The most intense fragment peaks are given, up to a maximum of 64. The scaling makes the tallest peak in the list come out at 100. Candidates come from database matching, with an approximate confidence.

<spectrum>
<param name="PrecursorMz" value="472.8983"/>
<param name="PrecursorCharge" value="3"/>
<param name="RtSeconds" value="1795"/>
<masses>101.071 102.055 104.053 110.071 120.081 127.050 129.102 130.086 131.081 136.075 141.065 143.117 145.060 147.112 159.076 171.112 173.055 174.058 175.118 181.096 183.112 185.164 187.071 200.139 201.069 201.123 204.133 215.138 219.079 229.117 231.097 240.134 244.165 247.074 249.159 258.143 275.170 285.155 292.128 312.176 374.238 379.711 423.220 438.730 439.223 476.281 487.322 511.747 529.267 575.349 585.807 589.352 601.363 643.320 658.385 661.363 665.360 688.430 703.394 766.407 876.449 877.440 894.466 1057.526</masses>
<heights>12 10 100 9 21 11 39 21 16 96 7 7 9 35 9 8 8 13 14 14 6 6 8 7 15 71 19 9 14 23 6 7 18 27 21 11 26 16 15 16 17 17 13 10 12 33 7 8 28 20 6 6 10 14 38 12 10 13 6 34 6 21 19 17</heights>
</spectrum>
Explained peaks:
147.11	y1+
423.22	y3+
665.36	y5+
766.41	y6+
894.47	y7+
1057.53	y8+
529.27	y8++
585.81	y9++
643.32	y10++
247.07	b2+
129.10	y1-H2O+
130.09	y1-NH3+
258.14	y2-H2O+
876.45	y7-H2O+
877.44	y7-NH3+
438.73	y7-H2O++
439.22	y7-NH3++
219.08	a2+
201.12	int. DL-CO
229.12	int. DL
292.13	int. YQ
101.07	Q immonium
102.06	E immonium
104.05	M immonium
120.08	F immonium
136.08	Y immonium
Sequence: MDLYQTNKFEK
Assignment confidence: 99%
PTMs: none | Error: -1.7 ppm | Intensity explained: 58% | Backbone bonds with an ion: 8 of 10 | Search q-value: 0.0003 | Protein: ZP domain-containing protein-like (LOC116286477, A0A6P8H8V9) | Position in protein: 177-187 | Termini: one end was not made by the enzyme | Order not fixed by the main ion series: N7-K8, F9-E10

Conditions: Sample origin: Actinia fragacea. The sample: extract: SDT buffer protein extract, trypsin digest. The peptides come from proteins digested with trypsin. Spectra from Q Exactive HF, fragmentation method HCD.